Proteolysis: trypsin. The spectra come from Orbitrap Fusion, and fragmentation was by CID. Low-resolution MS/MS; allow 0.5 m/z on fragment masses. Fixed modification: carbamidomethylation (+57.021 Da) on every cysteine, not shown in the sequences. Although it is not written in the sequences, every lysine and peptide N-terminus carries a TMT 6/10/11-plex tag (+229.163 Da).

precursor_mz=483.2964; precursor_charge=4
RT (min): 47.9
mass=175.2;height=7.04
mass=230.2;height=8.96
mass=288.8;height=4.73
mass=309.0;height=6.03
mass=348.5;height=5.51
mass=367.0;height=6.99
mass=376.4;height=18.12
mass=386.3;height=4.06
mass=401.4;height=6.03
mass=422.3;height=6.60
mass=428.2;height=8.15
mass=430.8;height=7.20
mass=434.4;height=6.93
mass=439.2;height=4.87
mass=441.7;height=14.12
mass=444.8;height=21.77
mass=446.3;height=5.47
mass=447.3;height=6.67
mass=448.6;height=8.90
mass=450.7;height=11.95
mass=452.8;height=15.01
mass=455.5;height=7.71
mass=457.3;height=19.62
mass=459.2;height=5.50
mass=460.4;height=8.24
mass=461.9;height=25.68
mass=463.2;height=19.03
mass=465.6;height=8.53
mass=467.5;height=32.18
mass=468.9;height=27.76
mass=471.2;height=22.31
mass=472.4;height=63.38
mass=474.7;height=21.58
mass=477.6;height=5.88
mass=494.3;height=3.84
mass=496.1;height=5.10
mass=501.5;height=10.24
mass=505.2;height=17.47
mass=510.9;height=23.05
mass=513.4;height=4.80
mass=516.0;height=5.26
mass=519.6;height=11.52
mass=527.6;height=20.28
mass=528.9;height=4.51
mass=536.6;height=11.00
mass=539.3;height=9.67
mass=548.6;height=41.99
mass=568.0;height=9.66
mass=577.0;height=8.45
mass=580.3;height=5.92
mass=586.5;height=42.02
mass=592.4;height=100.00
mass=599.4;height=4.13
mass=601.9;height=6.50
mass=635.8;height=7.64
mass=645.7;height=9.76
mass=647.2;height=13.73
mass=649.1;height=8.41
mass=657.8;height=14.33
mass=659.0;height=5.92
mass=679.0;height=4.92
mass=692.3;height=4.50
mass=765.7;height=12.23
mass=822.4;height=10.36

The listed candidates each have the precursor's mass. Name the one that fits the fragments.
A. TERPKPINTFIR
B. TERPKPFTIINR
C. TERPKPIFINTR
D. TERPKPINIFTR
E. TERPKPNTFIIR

E = TERPKPNTFIIR.

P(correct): 0.90
Peak annotations: 175.2 -> y1, 401.4 -> y3, 428.2 -> b7(3+), 430.8 -> y7(2+), 460.4 -> b2, 461.9 -> b8(3+), 510.9 -> b9(3+), 548.6 -> b10(3+) or y4, 586.5 -> b11(3+), 599.4 -> b3-17, 657.8 -> y9(2+), 765.7 -> b9(2+), 822.4 -> b10(2+)